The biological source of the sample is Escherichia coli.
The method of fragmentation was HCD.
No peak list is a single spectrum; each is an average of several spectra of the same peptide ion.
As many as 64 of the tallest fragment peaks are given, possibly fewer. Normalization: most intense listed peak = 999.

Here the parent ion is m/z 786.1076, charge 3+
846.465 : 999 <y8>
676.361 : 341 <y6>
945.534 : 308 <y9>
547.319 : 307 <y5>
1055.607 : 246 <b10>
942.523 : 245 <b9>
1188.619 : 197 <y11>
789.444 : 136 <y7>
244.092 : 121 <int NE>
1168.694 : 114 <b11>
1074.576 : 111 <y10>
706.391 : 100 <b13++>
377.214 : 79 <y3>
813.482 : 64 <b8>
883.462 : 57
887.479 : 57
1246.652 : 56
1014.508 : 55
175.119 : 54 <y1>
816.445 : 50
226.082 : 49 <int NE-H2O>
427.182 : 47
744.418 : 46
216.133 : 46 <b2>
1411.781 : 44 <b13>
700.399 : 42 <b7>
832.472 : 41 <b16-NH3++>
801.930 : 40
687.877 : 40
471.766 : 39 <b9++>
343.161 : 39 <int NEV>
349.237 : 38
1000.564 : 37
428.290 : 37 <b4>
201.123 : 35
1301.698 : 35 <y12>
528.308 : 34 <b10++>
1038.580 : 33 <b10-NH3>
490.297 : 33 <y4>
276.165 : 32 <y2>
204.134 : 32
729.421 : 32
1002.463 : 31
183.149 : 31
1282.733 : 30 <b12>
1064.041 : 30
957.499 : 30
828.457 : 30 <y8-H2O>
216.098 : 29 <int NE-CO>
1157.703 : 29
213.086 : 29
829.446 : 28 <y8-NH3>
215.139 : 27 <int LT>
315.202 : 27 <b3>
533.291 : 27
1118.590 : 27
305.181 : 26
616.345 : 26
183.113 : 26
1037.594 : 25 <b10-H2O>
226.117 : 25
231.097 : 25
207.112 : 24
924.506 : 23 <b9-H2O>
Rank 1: SKVINSALELLNEVGIEGLTTR
Certainty: secure, 99%
Molecular formula: C102H178N28O35; Share of listed intensity explained: 80%; Backbone bonds with an ion: 18 of 21; Order taken from the database: S1-K2, N5-A7